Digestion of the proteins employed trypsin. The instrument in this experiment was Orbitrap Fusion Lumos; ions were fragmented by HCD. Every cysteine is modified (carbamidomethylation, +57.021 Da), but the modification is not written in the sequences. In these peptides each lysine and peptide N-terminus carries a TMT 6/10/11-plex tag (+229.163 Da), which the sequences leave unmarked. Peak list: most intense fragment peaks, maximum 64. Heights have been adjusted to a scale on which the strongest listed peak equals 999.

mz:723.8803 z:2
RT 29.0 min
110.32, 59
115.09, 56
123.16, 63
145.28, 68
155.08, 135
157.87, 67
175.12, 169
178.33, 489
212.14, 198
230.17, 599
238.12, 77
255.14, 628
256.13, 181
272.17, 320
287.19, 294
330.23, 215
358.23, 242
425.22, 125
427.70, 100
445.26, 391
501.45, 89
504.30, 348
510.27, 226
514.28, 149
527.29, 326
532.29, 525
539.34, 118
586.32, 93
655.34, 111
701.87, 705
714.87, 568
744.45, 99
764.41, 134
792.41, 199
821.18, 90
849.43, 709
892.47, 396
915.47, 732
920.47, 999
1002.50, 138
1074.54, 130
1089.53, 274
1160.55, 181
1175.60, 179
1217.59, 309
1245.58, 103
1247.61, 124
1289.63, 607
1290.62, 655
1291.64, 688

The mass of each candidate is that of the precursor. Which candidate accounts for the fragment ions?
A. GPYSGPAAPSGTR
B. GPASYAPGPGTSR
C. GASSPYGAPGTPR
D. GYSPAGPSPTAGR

The answer is C, GASSPYGAPGTPR.

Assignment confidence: 99%
Annotation: 155.08 = internal-PG | 175.12 = y1 | 230.17 = tag ion | 238.12 = internal-PGT-H2O | 255.14 = y2-NH3 | 256.13 = internal-PGT | 272.17 = y2 | 287.19 = b1 | 330.23 = a2 | 358.23 = b2 | 445.26 = b3 | 504.30 = a4 | 510.27 = y5-NH3 | 514.28 = b4-H2O | 527.29 = y5 | 532.29 = b4 | 655.34 = y7 | 714.87 = precursor-H2O^2+ | 764.41 = a6 | 792.41 = b6 | 849.43 = b7 | 892.47 = a8 | 915.47 = y9 | 920.47 = b8 | 1002.50 = y10 | 1074.54 = b10 | 1089.53 = y11 | 1160.55 = y12 | 1175.60 = b11